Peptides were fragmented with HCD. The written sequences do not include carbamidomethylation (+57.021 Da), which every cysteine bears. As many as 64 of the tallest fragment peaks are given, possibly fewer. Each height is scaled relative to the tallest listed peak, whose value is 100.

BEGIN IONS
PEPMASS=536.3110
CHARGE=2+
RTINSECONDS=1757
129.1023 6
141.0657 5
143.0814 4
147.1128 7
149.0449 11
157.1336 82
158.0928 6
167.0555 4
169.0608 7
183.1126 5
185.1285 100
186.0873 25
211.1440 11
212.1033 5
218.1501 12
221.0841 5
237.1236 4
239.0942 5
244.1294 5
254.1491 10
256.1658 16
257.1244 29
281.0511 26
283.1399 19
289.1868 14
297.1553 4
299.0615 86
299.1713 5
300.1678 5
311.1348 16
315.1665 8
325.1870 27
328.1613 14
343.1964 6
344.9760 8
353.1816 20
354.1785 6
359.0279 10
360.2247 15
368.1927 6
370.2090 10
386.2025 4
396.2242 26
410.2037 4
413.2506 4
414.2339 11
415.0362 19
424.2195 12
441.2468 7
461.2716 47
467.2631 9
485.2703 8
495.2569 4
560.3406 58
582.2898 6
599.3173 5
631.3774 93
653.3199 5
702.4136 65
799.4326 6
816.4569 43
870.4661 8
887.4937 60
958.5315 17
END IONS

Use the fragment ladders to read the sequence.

Taking the precursor at m/z 536.3110 with its charge of 2+, we get a neutral mass of 1070.607 Da.

Beginning at water plus a proton (19.018), read the y ions from the C-terminus:
y1 147.1128: +128.0950 = K
y2 218.1501: +71.0373 = A
y3 289.1868: +71.0367 = A
y4 360.2247: +71.0379 = A
y5 461.2716: +101.0469 = T
y6 560.3406: +99.0690 = V
y7 631.3774: +71.0368 = A
y8 702.4136: +71.0362 = A
y9 816.4569: +114.0433 = N
y10 887.4937: +71.0368 = A
y11 958.5315: +71.0378 = A
Gap from the last y ion to MH+: 113.08 = L/I

Starting from a proton (1.007), the b series reads from the N-terminus:
b2 185.1285: +184.1212 = a gap that fits A + L/I (order open)
b3 256.1658: +71.0373 = A
b4 370.2090: +114.0432 = N
b5 441.2468: +71.0378 = A

LAANAAVTAAAK, calculated mass 1070.608 Da, is the peptide that was matched. Caveat: nothing in these steps tells L from I.

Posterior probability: 0.99
Assigned peaks: y1-H2O = 129.1023 | internal AA = 143.0814 | y1 = 147.1128 | a2 = 157.1336 | internal AN-CO = 158.0928 | b2 = 185.1285 | internal AN = 186.0873 | y2 = 218.1501 | internal TAA = 244.1294 | b3 = 256.1658 | internal AAN = 257.1244 | y3 = 289.1868 | internal TAAA = 315.1665 | internal AANA = 328.1613 | y4-NH3 = 343.1964 | b4-NH3 = 353.1816 | y4 = 360.2247 | b4 = 370.2090 | a5 = 413.2506 | b5-NH3 = 424.2195 | b5 = 441.2468 | y5 = 461.2716 | b6-NH3 = 495.2569 | y6 = 560.3406 | y7 = 631.3774 | y8 = 702.4136 | y9-NH3 = 799.4326 | y9 = 816.4569 | y10-NH3 = 870.4661 | y10 = 887.4937 | y11 = 958.5315